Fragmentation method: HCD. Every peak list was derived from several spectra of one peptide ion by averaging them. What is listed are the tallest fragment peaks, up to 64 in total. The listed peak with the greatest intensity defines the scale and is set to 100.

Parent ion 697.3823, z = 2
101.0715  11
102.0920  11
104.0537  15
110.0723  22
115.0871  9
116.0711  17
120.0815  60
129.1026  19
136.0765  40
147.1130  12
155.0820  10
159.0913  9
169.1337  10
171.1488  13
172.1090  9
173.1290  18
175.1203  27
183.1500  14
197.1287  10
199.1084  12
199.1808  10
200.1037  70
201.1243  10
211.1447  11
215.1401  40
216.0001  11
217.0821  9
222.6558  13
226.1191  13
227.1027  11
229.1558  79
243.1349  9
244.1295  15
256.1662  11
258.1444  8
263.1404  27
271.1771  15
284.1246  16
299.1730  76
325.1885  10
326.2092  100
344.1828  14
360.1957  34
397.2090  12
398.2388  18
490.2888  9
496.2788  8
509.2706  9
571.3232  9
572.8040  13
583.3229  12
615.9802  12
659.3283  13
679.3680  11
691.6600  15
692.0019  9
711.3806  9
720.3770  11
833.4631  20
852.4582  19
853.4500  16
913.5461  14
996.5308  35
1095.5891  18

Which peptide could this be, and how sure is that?
- [Carbamyl]-GVVVYLETTIEK (99%)

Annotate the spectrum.
129.1026 is y1-H2O | 136.0765 is immonium Y | 147.1130 is y1 | 172.1090 is a2 | 200.1037 is b2 | 258.1444 is y2-H2O | 271.1771 is a3 | 299.1730 is b3 | 344.1828 is internal-LET | 398.2388 is b4 | 490.2888 is y4 | 720.3770 is y6 | 833.4631 is y7 | 996.5308 is y8 | 1095.5891 is y9

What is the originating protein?
Shikimate kinase 1 (aroK, P0A6D7), residues 98 to 109.

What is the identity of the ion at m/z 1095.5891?
At m/z 1095.5891: y9, corresponding to the last 9 residues (VYLETTIEK), charge 1+.

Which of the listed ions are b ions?
b2, b3 and b4.

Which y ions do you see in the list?
y1, y4, y6, y7, y8 and y9.